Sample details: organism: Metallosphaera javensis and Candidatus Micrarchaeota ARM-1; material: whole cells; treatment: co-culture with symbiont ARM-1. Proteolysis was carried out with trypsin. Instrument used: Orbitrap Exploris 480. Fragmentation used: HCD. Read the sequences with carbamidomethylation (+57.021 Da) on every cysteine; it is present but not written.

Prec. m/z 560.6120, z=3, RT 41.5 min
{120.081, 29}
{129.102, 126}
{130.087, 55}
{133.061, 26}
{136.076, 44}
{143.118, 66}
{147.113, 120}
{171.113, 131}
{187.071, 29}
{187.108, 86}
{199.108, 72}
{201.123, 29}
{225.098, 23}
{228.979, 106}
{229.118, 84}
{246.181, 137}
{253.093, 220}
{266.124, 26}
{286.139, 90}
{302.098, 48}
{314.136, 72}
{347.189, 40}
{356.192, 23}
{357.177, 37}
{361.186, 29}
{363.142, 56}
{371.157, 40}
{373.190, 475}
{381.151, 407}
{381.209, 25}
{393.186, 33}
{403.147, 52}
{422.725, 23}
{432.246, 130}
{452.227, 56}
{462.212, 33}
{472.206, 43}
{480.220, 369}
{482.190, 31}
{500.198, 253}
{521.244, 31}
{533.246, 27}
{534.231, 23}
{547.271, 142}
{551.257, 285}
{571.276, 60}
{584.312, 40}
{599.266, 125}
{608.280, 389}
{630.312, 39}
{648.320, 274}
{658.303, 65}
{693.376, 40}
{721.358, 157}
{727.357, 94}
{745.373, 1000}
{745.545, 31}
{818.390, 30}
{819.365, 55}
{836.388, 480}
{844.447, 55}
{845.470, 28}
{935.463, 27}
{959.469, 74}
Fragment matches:
y1-H2O: 129.102
y1-NH3: 130.087
VA-CO internal: 143.118
y1: 147.113
VA internal: 171.113
GE internal: 187.071
PT internal: 199.108
ID-CO internal: 201.123
a2: 225.098
ID internal: 229.118
y2: 246.181
b2: 253.093
HQ internal: 266.124
GID internal: 286.139
DGE internal: 302.098
PTD internal: 314.136
QVAG internal: 356.192
AGID internal: 357.177
b7^2: 361.186
b3-H2O: 363.142
PTDG internal: 371.157
y7^2: 373.190
b3: 381.151
TDGE internal: 403.147
y8^2: 422.725
y4: 432.246
a4: 452.227
b4-H2O: 462.212
b4: 480.220
PTDGE internal: 500.198
b5-H2O: 533.246
b5-NH3: 534.231
y5: 547.271
b5: 551.257
PTDGEV internal: 599.266
b6: 608.280
y6-H2O: 630.312
y6: 648.320
b7: 721.358
y7-H2O: 727.357
y7: 745.373
b8-NH3: 819.365
b8: 836.388
y8: 844.447
b9: 935.463
y9: 959.469
Candidate: DHQVAGIDVPTDGEVK
Est. probability: 99%
PTMs: none | Elemental formula: C71H114N20O27 | Calculated monoisotopic mass: 1678.8162 Da | Intensity explained: 89% | Bond coverage: 13 of 15 | Measured neutral mass: 1678.814 Da | Order taken from the database: D1-H2, G13-E14